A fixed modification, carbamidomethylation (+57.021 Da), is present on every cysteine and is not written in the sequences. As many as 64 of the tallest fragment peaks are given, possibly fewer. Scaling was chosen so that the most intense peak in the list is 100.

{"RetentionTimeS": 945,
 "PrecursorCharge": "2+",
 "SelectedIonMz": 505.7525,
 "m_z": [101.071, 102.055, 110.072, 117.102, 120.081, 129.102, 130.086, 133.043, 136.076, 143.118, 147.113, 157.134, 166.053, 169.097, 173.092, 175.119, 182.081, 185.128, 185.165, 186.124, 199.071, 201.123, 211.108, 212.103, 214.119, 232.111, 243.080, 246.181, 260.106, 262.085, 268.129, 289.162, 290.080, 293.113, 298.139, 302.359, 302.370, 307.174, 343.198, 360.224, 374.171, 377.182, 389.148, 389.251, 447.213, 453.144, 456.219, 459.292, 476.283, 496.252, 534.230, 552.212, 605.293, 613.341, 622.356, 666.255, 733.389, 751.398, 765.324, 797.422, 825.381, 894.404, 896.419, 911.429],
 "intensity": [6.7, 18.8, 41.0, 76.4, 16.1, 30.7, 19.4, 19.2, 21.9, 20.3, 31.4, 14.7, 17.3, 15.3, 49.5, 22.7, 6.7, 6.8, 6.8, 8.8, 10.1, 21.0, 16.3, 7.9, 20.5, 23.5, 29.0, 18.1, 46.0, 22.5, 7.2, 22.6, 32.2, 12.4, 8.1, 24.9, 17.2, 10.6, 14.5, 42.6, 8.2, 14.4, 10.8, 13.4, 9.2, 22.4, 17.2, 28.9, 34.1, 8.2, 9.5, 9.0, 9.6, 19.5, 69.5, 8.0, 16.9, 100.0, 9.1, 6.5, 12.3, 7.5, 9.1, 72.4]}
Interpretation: VCEYVNVK, confident
Modified residues: only the fixed ones
Calculated mass: 1009.4903 Da
Precursor mass error: +0.2 ppm
Share of listed intensity explained: 56%
Backbone bonds with an ion: 7 of 7
Order not fixed by the main ion series: none
Explained peaks:
  102.055 imm E
  129.102 y1-H2O+
  130.086 y1-NH3+
  133.043 imm C(cam)
  136.076 imm Y
  147.113 y1+
  186.124 int. VN-CO
  214.119 int. VN
  232.111 a2+
  246.181 y2+
  260.106 b2+
  262.085 int. CE-CO
  290.080 int. CE
  293.113 int. EY
  343.198 y3-NH3+
  360.224 y3+
  377.182 int. YVN
  389.148 b3+
  447.213 y7-H2O++
  453.144 int. CEY
  456.219 y7++
  459.292 y4+
  552.212 b4+
  622.356 y5+
  733.389 y6-H2O+
  751.398 y6+
  765.324 b6+
  894.404 y7-NH3+
  911.429 y7+

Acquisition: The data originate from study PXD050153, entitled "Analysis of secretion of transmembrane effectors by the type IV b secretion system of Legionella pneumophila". The sample is from Legionella pneumophila. Digestion: trypsin. The instrument in this experiment was Q Exactive; ions were fragmented by HCD.